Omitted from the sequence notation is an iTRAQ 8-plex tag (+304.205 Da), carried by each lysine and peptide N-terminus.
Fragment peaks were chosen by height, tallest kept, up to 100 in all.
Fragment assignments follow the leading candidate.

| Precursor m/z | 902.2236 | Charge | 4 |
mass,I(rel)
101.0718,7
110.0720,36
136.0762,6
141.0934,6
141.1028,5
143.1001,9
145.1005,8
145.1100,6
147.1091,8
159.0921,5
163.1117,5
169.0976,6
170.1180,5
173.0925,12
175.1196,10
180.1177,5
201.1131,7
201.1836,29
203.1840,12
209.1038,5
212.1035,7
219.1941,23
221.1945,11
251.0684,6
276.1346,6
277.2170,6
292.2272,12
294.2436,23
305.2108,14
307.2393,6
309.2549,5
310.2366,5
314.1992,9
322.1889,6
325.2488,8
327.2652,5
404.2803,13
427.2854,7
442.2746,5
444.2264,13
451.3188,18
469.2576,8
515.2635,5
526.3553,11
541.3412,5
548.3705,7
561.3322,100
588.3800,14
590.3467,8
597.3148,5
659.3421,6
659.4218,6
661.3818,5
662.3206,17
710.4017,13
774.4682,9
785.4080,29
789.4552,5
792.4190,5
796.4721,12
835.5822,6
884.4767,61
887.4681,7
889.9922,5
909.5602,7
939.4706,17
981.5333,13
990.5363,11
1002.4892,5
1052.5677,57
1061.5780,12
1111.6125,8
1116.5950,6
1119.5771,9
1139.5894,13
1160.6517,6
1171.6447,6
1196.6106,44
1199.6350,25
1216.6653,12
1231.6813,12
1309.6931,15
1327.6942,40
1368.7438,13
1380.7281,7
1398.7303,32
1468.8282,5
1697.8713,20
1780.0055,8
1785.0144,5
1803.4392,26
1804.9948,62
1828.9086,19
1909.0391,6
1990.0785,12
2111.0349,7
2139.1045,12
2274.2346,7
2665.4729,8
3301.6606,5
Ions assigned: 110.0720: immonium H, 305.2108: intact tag, 322.1889: internal LHA, 404.2803: b1, 451.3188: y1, 588.3800: y2, 590.3467: b3, 659.4218: y3, 661.3818: b4, 774.4682: b5, 792.4190: y19^3, 796.4721: y4, 909.5602: y5, 990.5363: b7, 1061.5780: b8, 1111.6125: y7, 1119.5771: y18^2, 1160.6517: b9, 1231.6813: b10, 1368.7438: b11, 1697.8713: b14, 1803.4392: p^2, 1828.9086: b15, 1909.0391: y15, 2111.0349: b18, 2139.1045: y17
First choice: VADALTN(+0.98)AVAHVDDMPNALSALSDLHAHK - 0.98
PTMs: deamidation on N7 | Explained intensity: 24% | Source protein: Hemoglobin subunit alpha (HBA1, P69905) | Organism: Homo sapiens | Neutral mass: 3604.865 Da | Order taken from the database: A2-D3, T6-N7, P16-A18, L19-L22, S23-D24

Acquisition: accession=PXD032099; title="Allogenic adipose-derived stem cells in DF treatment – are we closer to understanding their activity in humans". The specimen is from Homo sapiens. Sample conditions: material: wound scraping; clinical group: neuropathic diabetic foot ulcer. Digestion of the proteins employed trypsin. The mass spectrometer was Q Exactive. The software merged each recognised isotope cluster into one peak at charge 1.